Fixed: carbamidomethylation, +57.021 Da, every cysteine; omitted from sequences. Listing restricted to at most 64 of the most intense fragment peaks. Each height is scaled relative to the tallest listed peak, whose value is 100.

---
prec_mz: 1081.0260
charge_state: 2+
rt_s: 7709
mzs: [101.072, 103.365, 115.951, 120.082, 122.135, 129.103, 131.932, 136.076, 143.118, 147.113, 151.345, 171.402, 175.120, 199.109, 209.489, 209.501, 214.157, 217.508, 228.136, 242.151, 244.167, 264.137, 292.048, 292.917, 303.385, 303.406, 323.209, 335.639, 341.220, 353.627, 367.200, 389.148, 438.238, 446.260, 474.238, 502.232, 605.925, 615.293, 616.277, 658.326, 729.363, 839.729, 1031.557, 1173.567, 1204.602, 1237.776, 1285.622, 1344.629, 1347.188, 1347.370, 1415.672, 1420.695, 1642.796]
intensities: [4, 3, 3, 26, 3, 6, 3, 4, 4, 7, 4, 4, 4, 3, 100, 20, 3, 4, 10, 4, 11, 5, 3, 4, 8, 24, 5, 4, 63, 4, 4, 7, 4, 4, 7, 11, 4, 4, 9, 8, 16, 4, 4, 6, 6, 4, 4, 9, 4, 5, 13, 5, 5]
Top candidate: QYGGLNIAGNDWTIMADPPK, 90%
PTMs: none
Theoretical neutral mass: 2160.0310 Da
Mass error: +3.0 ppm
Explained intensity: 42%
Protein: NADH dehydrogenase [ubiquinone] 1 alpha subcomplex subunit 11 (ND-B14.7, Q7JYH3)
Residues: 142-161
Protein's organism: Drosophila melanogaster
Interpreted peaks: y1 = 147.113, y2 = 244.167, y3 = 341.220, y6 = 658.326, y10 = 1173.567, y12 = 1344.629, y13 = 1415.672, y15 = 1642.796, y1-H2O = 129.103, y3-H2O = 323.209, y4-H2O = 438.238, b4-NH3 = 389.148, b5-NH3 = 502.232, b6-H2O = 615.293, b6-NH3 = 616.277, b7-NH3 = 729.363, a1 = 101.072, a2 = 264.137, int GGL = 228.136, int IAG = 242.151, Y immonium = 136.076

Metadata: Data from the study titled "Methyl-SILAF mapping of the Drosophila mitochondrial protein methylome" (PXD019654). Species: Drosophila melanogaster. The enzyme used for digestion was trypsin. Precursor fragmentation: HCD.